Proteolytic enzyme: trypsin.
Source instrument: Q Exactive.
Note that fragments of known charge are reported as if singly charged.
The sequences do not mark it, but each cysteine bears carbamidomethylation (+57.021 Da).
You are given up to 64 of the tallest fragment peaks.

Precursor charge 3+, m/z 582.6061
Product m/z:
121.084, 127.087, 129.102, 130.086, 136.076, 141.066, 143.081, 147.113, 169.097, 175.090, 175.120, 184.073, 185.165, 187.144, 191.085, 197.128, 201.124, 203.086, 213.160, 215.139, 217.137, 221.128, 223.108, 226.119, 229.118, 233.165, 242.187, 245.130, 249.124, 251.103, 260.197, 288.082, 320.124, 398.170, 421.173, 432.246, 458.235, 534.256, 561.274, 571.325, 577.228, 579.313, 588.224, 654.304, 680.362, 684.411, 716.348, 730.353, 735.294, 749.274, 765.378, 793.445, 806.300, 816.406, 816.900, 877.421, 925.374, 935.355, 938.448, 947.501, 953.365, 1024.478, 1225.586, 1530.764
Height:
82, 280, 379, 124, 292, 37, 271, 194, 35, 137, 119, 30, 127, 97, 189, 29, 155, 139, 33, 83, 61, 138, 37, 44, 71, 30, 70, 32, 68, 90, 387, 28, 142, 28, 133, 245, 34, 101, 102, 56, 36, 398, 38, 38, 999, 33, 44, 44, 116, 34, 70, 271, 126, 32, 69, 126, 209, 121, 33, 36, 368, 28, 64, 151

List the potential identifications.
SMDKDGDGFITFGDLK
Conf.: 0.99

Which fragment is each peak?
129.102 [y1-H2O]; 130.086 [y1-NH3]; 147.113 [y1]; 187.144 [int IT-CO]; 191.085 [a2]; 197.128 [int IT-H2O]; 201.124 [int DL-CO]; 215.139 [int IT]; 221.128 [int TF-CO]; 229.118 [int DL]; 242.187 [y2-H2O]; 249.124 [int TF]; 260.197 [y2]; 288.082 [int DGD]; 320.124 [int DGF]; 421.173 [int TFGD]; 432.246 [y4]; 577.228 [b5]; 579.313 [y5]; 680.362 [y6]; 735.294 [b14-NH3++]; 749.274 [b7]; 793.445 [y7]; 806.300 [b8]; 925.374 [a9]; 935.355 [b9-H2O]; 953.365 [b9]

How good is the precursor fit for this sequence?
The m/z should be 582.6065 in theory, so the error is -0.8 ppm.

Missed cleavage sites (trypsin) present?
1 (after K4).

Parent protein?
EF-hand domain-containing protein (NEMVEDRAFT_v1g236522, A7RPP0), residues 90 to 105.